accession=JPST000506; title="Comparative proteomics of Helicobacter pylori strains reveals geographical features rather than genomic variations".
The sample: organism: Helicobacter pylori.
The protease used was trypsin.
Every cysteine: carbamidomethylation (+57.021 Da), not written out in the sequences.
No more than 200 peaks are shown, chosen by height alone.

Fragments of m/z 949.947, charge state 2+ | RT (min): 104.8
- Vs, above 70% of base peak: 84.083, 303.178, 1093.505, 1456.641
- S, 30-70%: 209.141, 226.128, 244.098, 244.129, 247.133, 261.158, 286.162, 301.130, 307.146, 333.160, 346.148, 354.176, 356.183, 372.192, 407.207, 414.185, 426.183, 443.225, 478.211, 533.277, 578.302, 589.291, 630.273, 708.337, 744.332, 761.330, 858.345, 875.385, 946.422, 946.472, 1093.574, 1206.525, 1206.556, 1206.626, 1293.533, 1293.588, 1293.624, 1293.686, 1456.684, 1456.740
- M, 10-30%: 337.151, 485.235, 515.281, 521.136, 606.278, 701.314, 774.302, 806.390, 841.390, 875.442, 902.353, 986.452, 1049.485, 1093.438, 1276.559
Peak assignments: b2 = 244.13, y2 = 303.18, b3-18 = 354.18, b3 = 372.19, b4 = 443.23, y4 = 533.28, b5 = 606.28, y5-17 = 630.27, y6-17 = 744.33, b7 = 806.39, y7 = 875.39, y8 = 946.42, y9 = 1093.51, y11 = 1293.62, y12 = 1456.68
Peptide: KDQAYSLFANNNTEQR (confidence 0.99)
Chemical formula: C80H123N25O29; Theoretical neutral mass: 1897.8919 Da; Matched intensity: 30%; Bond coverage: 9 of 15; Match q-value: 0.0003; Protein match: Lon protease (lon, P55995); Organism: Helicobacter pylori; Order not shown by the fragments: K1-D2, S6-L7, T13-E14, Q15-R16